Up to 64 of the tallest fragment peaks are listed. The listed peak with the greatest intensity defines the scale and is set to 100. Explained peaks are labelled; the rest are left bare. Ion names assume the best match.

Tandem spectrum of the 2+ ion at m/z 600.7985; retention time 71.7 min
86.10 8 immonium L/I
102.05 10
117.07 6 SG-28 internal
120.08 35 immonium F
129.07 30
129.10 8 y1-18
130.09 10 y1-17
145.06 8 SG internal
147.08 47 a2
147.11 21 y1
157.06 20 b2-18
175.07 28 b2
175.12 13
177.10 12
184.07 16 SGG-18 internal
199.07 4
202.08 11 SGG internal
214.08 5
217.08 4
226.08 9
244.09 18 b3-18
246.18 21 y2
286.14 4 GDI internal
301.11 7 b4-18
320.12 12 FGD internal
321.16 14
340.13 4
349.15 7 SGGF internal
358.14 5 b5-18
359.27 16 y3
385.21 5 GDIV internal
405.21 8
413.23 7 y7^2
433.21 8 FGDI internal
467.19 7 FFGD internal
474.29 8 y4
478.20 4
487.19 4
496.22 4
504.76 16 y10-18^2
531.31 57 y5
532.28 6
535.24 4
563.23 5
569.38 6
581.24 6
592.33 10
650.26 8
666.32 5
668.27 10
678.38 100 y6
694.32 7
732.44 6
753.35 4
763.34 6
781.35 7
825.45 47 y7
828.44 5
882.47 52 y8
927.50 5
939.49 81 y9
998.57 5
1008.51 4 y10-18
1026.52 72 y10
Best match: SSSGGFFGDIVK (0.99)
Chemical formula: C54H81N13O18
Calculated monoisotopic mass: 1199.5823 Da
Intensity explained: 77%
Bonds covered: 10 of 11
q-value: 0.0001
From protein: Phospholipid hydroperoxide glutathione peroxidase, chloroplastic (O24296)
Location: 188-199
Organism: Pisum sativum
Residues the ladder does not order: none

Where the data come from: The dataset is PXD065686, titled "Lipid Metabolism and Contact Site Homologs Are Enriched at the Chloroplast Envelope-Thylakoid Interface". Sample: Lathyrus oleraceus. Experimental condition: material: chloroplast membrane fraction; extract: sucrose gradient membrane fraction, in-gel tryptic digest. The digesting enzyme was trypsin. MS used: Orbitrap Eclipse.